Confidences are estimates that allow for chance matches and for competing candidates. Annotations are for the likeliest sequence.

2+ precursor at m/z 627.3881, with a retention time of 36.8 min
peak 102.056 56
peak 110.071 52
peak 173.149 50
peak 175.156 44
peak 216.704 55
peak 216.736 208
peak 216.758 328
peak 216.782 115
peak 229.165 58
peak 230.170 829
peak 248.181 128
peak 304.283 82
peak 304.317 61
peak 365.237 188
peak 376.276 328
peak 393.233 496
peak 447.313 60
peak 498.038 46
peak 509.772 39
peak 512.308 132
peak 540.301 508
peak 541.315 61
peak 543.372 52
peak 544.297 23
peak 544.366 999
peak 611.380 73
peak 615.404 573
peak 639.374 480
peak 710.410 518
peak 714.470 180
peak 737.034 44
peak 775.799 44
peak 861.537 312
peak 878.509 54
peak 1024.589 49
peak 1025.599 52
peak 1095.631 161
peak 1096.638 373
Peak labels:
ion	m/z
y1	376.276
y2	447.313
y3	544.366
y4	615.404
y5	714.470
y6	861.537
b1	393.233
b2	540.301
b3	639.374
b4	710.410
b6	878.509
a1	365.237
a2	512.308
a3	611.380
intact tag	230.170
ID: (tmt)-YFVAPAK(tmt)
Assignment confidence: 99%
Calculated monoisotopic mass: 1252.7585 Da
Explained intensity: 72%
Bonds covered: 6 of 6
Observed mass: 1252.762 Da
Order taken from the database: none

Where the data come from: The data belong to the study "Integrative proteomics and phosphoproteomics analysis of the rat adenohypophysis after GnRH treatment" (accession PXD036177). Organism: Rattus norvegicus. The sample: material: adenohypophysis; multiplexed conditions: negative control and GnRH (gonadorelin) treated. Digestion: trypsin. The spectra come from Q Exactive HF, and fragmentation was by HCD.